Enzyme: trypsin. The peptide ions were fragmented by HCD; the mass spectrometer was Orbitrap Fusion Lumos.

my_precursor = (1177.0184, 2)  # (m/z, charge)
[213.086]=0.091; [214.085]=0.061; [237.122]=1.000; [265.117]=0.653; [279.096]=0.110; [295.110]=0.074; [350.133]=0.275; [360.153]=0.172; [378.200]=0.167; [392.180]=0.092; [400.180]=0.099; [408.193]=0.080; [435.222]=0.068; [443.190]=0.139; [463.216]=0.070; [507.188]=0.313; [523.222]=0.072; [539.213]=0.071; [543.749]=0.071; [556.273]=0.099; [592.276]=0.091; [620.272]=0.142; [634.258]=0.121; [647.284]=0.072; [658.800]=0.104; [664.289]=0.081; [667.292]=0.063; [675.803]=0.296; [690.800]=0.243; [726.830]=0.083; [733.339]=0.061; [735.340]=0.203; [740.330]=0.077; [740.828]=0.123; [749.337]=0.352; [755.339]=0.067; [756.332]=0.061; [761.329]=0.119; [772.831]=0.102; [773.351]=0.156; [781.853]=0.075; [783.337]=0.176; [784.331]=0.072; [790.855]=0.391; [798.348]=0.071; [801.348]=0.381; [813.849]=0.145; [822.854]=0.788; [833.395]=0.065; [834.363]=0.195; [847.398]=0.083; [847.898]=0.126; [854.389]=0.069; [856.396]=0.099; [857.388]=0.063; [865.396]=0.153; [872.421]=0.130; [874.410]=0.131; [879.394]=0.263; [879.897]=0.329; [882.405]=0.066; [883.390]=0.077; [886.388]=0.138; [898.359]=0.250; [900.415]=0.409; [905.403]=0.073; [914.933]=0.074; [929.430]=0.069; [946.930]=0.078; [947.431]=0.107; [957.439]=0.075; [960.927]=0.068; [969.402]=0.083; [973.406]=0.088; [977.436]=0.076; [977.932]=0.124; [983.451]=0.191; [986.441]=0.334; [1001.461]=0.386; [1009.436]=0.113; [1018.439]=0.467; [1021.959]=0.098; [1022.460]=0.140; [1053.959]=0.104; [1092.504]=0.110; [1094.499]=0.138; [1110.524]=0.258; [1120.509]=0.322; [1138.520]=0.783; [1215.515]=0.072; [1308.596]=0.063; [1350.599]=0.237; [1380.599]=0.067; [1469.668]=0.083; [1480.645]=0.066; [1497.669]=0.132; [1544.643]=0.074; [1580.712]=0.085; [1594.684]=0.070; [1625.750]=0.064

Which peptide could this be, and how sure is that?
TYLNGDHVTHPDFM[+15.9949]LYDALD (prob. 0.99)

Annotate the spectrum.
y10 = 1215.52; b2 = 265.12; b3 = 378.20; b6 = 664.29; b7 = 801.35; b8 = 900.42; b9 = 1001.46; b10 = 1138.52; b12 = 1350.60; b12++ = 675.80; b13 = 1497.67; b13++ = 749.34; b14++ = 822.85; b15++ = 879.39; b16++ = 960.93; b17++ = 1018.44; b18++ = 1053.96; y14-CH4SO = 1625.75; b7-H2O = 783.34; b8-H2O = 882.41; b8-NH3 = 883.39; b9-H2O = 983.45; b10-H2O = 1120.51; b12-NH3++ = 667.29; b13-NH3 = 1480.65; b13-H2O++ = 740.33; b13-NH3++ = 740.83; b14-CH4SO = 1580.71; b14-H2O++ = 813.85; b17-H2O++ = 1009.44; a2 = 237.12; a7 = 773.35; a8 = 872.42; a10 = 1110.52; a13 = 1469.67; int(PD) = 213.09; int(YD) = 279.10; int(FM[+15.9949]) = 295.11; int(YDA) = 350.13; int(PDF) = 360.15; int(LYD) = 392.18; int(LNGD) = 400.18; int(FM[+15.9949]L) = 408.19; int(LYDA) = 463.22; int(PDFM[+15.9949]) = 507.19; int(DFM[+15.9949]L) = 523.22; int(M[+15.9949]LYD) = 539.21; int(PDFM[+15.9949]L) = 620.27; b15++ 13C = 879.90

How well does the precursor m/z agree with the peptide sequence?
The theoretical value, m/z 1177.0257, yields a relative error of -6.2 ppm.

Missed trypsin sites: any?
Missed sites: 0.

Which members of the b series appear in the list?
b2, b3, b6, b7, b8, b9, b10, b12, b13, b14, b15, b16, b17 and b18.